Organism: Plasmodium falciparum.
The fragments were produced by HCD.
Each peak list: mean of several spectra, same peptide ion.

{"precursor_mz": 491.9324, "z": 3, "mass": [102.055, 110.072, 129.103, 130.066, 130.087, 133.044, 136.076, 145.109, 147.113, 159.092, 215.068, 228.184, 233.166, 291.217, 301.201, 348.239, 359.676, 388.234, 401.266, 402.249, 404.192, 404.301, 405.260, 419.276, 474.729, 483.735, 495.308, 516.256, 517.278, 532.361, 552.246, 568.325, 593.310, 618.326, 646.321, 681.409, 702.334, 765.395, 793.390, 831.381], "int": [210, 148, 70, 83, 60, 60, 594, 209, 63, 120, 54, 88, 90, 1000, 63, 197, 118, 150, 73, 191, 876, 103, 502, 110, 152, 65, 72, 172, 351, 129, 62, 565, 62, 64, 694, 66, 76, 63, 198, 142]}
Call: (+144.10)-GSDIEFIYNK(+144.10)
P(correct): 0.99
Mods: an iTRAQ 4-plex tag on the N-terminus and an iTRAQ 4-plex tag on K10; Share of listed intensity explained: 68%
Annotated peaks: immonium E (102.06), immonium Y (136.08), intact tag (145.11), y(1) (291.22), y(2)-NH3 (388.23), b(3) (404.19), y(2) (405.26), b(4) (517.28), y(3) (568.33), a(5) (618.33), b(5) (646.32), y(4) (681.41), a(6) (765.40), b(6) (793.39)